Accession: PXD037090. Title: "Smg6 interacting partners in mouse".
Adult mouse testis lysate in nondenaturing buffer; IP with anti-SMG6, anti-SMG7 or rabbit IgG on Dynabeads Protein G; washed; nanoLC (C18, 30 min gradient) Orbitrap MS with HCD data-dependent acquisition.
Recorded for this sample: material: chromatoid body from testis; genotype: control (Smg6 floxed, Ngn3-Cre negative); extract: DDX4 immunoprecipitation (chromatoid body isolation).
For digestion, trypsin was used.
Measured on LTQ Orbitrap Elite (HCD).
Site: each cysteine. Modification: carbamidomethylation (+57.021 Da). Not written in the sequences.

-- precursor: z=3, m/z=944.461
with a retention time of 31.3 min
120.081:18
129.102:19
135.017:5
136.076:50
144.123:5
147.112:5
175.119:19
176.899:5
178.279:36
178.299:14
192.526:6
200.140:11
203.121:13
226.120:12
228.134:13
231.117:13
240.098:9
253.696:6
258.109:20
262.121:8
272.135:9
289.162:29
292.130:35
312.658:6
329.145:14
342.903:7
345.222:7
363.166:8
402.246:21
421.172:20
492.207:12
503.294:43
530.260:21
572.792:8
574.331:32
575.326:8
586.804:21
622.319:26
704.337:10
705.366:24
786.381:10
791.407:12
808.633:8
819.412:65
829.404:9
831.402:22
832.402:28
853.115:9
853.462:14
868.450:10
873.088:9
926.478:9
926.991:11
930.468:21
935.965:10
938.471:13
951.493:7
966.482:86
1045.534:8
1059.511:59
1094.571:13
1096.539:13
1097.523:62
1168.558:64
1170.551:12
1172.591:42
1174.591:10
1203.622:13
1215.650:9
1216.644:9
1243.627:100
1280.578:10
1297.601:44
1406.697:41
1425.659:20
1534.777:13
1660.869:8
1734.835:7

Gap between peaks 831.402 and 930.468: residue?
That is a gap of 99.066, so it matches valine (V) (residue mass 99.068).

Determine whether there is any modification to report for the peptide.
No, nothing to report.

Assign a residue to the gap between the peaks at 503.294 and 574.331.
Gap: 71.037 | Match: alanine (A) | Residue mass: 71.037

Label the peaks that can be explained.
mz,ion
120.081,imm. F
136.076,imm. Y
175.119,y1
200.140,internal LN-CO
203.121,a2
228.134,internal LN
231.117,b2
240.098,internal QE-H2O
258.109,internal QE
272.135,y2-NH3
289.162,y2
292.130,internal YQ
329.145,internal QEA
363.166,internal AYQ
402.246,y3
421.172,internal YQE
492.207,internal AYQE
503.294,y4
530.260,b9^2
574.331,y5
586.804,b10^2
622.319,b11^2
705.366,y6
819.412,y7
831.402,b7
832.402,b14^2
930.468,b8
966.482,y8
1059.511,b9
1097.523,y9
1168.558,y10
1172.591,b10
1243.627,b11
1280.578,y11-NH3
1297.601,y11
1406.697,b12
1425.659,y12
1734.835,b15

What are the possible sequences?
1. MVVSREEVELAYQEAMFNMATLNR [0.90]

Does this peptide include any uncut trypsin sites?
Count: 1. Location: after R5.

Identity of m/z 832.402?
mz=832.402; ion=b14^2; description=the first 14 residues (MVVSREEVELAYQE), charge 2+